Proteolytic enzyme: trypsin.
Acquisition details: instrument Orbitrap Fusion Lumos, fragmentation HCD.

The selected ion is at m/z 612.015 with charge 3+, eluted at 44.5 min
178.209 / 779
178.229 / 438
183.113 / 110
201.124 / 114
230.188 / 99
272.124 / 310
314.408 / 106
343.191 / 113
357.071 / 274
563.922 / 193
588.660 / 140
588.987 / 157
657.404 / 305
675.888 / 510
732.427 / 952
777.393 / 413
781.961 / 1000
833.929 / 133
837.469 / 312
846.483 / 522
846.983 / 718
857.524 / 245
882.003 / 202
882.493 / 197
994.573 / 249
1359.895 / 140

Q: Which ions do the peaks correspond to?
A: 781.961 is y_13++, 732.427 is y_12++, 846.983 is y_14++ iso1, 846.483 is y_14++, 675.888 is y_11++, 837.469 is y_14-H2O++, 272.124 is b_3, 657.404 is y_6, 994.573 is y_9, 857.524 is y_8, 882.003 is y_15++, 201.124 is internal SL, 183.113 is internal SL-H2O

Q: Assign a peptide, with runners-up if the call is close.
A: AAEVLNK(+114.04)HSLSGRPLK
Estimated probability: 0.99
Other possibilities: none found

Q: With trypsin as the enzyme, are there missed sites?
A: No missed sites.